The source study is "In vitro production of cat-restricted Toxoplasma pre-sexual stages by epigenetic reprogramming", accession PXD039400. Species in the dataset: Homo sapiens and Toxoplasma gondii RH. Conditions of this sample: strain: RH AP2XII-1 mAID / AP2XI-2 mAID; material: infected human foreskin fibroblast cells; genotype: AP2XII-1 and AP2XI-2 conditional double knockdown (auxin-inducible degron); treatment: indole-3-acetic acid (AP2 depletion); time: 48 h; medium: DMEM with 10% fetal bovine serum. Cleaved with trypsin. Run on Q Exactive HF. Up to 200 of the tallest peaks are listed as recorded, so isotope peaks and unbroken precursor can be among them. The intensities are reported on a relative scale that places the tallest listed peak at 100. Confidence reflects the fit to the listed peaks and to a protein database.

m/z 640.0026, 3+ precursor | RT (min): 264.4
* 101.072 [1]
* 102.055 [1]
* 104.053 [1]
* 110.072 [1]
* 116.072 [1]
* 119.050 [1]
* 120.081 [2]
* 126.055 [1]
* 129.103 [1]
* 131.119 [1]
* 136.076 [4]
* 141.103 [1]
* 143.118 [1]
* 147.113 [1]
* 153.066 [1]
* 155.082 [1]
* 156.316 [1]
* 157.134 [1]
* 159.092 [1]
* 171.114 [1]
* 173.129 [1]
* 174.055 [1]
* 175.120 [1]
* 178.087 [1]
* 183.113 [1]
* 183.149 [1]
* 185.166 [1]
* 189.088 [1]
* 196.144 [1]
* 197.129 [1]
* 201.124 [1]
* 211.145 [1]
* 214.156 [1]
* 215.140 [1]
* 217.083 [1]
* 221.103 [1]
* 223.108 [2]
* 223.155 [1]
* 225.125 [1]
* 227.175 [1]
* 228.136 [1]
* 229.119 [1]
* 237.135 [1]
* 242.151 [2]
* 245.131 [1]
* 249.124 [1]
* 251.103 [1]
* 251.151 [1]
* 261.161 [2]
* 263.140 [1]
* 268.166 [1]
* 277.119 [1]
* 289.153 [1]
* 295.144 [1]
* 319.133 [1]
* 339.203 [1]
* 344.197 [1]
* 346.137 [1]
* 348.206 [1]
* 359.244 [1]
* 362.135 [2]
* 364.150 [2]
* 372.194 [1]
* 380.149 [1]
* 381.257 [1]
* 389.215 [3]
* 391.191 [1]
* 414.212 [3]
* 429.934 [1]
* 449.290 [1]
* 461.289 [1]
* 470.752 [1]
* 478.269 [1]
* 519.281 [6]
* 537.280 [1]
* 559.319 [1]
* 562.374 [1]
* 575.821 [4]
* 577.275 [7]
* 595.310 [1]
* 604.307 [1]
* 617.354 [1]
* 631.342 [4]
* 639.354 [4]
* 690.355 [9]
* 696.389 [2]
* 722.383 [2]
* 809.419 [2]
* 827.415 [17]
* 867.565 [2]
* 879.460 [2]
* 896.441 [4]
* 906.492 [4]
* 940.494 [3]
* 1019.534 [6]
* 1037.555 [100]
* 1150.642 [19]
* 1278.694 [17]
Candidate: YSEFIQLPIHIWSER 99%
Chemical formula: C91H132N22O24
Calculated mass: 1916.9785 Da
Precursor mass error: +3.9 ppm
Explained intensity: 85%
Cleavages seen: 12 of 14
Neutral mass: 1916.986 Da
Stretches of unproven order: Y1-S2, S13-E14
Labelled peaks: 101.07 = Imm-Q, 102.06 = Imm-E, 110.07 = Imm-H, 120.08 = Imm-F, 136.08 = Imm-Y, 159.09 = Imm-W, 175.12 = y1, 183.15 = internal LP-CO, 189.09 = internal SE-CO, 211.15 = internal LP, 214.16 = internal IQ-CO, 217.08 = internal SE, 223.11 = a2, 223.16 = internal IH-CO, 242.15 = internal IQ, 249.12 = internal EF-CO, 251.10 = b2, 251.15 = internal IH, 261.16 = internal FI, 277.12 = internal EF, 339.20 = internal QLP, 346.14 = internal SEF-H2O, 348.21 = internal PIH, 362.14 = b3-H2O, 364.15 = internal SEF, 380.15 = b3, 389.22 = internal FIQ, 391.19 = y3, 414.21 = y6^2, 461.29 = internal LPIH, 470.75 = y7^2, 519.28 = y8^2, 575.82 = y9^2, 577.28 = y4, 631.34 = y10-NH3^2, 690.36 = y5, 696.39 = y11^2, 827.42 = y6, 940.49 = y7, 1019.53 = y8-H2O, 1037.56 = y8, 1150.64 = y9, 1278.69 = y10
Looks chimeric with: HVLVILTDMSSYAEALR, 3+, precursor 640.01. Ions: 237.14 = b2, 449.29 = b4, 559.32 = y5, 562.37 = b5, 722.38 = y6, 809.42 = y7